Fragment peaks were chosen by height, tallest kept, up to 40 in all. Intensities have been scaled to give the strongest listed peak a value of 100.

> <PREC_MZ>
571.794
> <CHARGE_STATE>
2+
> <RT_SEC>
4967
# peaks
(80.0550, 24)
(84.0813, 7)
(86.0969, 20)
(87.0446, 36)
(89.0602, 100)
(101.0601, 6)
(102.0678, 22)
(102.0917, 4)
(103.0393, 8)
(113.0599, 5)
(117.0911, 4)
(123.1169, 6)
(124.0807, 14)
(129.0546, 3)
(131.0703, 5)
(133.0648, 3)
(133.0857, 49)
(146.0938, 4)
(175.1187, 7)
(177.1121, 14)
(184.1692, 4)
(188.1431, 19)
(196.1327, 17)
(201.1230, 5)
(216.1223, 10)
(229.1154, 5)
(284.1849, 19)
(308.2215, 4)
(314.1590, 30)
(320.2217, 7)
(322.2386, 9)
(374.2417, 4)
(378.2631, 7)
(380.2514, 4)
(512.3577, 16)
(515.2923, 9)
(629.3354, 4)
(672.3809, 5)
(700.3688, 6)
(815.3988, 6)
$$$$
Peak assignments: 86.10 [immonium L/I]; 515.29 [y5]; 175.12 [y1]; 700.37 [y7]; 815.40 [y8]; 201.12 [a2]; 229.12 [b2]; 629.34 [y6]
Leading candidate: IDVDANPATAR, probable, 90%
Mods: none; Elemental formula: C47H79N15O18; Share of listed intensity explained: 12%; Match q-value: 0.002; Taxon: Mycolicibacterium smegmatis; Measured neutral mass: 1141.573 Da; Order not shown by the fragments: I1-D2, P7-A10

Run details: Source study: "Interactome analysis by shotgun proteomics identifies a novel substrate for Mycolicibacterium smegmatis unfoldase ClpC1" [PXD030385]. Organism of origin: Mycolicibacterium smegmatis MC2 155. The digestion used trypsin. Data acquired on Q Exactive.